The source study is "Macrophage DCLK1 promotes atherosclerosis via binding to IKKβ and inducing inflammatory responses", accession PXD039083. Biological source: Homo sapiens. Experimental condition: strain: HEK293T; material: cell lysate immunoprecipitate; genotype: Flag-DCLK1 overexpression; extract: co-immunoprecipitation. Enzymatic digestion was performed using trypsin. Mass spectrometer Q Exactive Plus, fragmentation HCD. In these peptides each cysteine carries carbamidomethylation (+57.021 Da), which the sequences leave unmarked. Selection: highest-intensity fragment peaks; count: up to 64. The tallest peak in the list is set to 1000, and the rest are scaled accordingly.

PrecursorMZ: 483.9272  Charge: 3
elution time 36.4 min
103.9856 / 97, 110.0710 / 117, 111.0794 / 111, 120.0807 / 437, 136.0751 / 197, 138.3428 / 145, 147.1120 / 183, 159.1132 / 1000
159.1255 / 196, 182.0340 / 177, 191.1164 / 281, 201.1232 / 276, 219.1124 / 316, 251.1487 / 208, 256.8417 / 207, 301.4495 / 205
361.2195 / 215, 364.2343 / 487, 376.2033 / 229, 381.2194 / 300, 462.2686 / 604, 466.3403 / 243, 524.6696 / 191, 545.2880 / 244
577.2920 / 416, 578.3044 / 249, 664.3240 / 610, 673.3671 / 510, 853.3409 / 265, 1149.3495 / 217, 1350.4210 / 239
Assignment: LHLPPDLSDTVSR
Probability: 0.99
Competing matches: none
Modifications: none; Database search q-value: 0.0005; Protein match: Elongator complex protein 4 (ELP4, Q96EB1); Position in protein: 383-395; Taxon: Homo sapiens; Precursor neutral mass: 1448.760 Da; Residues whose order the peaks leave open: L1-H2, P4-D6, V11-R13
Peak assignments: 110.0710 = H immonium, 251.1487 = b2, 361.2195 = y3, 364.2343 = b3, 462.2686 = y4, 545.2880 = b10++, 577.2920 = y5, 664.3240 = y6, 673.3671 = b6